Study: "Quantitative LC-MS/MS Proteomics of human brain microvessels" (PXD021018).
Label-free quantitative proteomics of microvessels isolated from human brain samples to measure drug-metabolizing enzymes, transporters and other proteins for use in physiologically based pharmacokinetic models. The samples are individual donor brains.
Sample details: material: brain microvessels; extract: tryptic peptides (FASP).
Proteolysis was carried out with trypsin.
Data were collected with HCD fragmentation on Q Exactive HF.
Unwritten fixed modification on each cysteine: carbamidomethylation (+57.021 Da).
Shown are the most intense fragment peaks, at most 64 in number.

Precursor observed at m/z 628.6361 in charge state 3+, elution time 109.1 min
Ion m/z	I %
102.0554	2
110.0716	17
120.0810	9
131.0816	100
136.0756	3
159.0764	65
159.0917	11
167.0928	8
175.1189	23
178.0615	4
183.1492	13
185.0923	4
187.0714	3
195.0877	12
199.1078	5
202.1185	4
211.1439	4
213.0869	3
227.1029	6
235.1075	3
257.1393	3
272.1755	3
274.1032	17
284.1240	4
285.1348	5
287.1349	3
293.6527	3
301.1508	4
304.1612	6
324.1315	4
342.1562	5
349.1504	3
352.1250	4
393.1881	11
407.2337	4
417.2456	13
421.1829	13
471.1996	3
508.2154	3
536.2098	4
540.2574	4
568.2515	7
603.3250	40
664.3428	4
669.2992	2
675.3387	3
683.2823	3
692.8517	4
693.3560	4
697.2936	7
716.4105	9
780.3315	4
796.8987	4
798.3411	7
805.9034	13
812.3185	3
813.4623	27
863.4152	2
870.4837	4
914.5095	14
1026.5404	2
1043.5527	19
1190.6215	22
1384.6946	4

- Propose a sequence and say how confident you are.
    SADPEGHFETPIWIER [99%]

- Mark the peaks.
  - 102.0554: immonium E
- 110.0716: immonium H
- 120.0810: immonium F
- 131.0816: a(2)
- 159.0764: b(2)
- 159.0917: immonium W
- 167.0928: internal GH-CO
- 175.1189: y(1)
- 183.1492: internal PI-CO
- 185.0923: internal DP-CO
- 187.0714: internal AD
- 195.0877: internal GH
- 199.1078: internal TP
- 211.1439: internal PI
- 213.0869: internal DP
- 227.1029: internal PE
- 257.1393: internal HF-CO
- 274.1032: b(3)
- 284.1240: internal ADP
- 285.1348: internal HF
- 287.1349: y(2)-NH3
- 293.6527: y(4)-NH3++
- 304.1612: y(2)
- 324.1315: internal EGH
- 342.1562: internal GHF
- 407.2337: y(6)++
- 417.2456: y(3)
- 421.1829: internal PEGH
- 471.1996: internal EGHF
- 568.2515: internal PEGHF
- 603.3250: y(4)
- 664.3428: y(10)++
- 692.8517: y(11)++
- 693.3560: y(11)++ isotope
- 697.2936: internal PEGHFE
- 716.4105: y(5)
- 796.8987: y(13)-H2O++
- 805.9034: y(13)++
- 813.4623: y(6)
- 863.4152: y(14)++
- 914.5095: y(7)
- 1043.5527: y(8)
- 1190.6215: y(9)
- 1384.6946: y(11)

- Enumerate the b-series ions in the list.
  b2 and b3.

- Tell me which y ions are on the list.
  y1, y2, y3, y4, y5, y6, y7, y8, y9, y10, y11, y13 and y14.

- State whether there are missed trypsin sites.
  No, none.

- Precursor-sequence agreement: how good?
  Theoretical m/z 628.6356; mass error +0.8 ppm.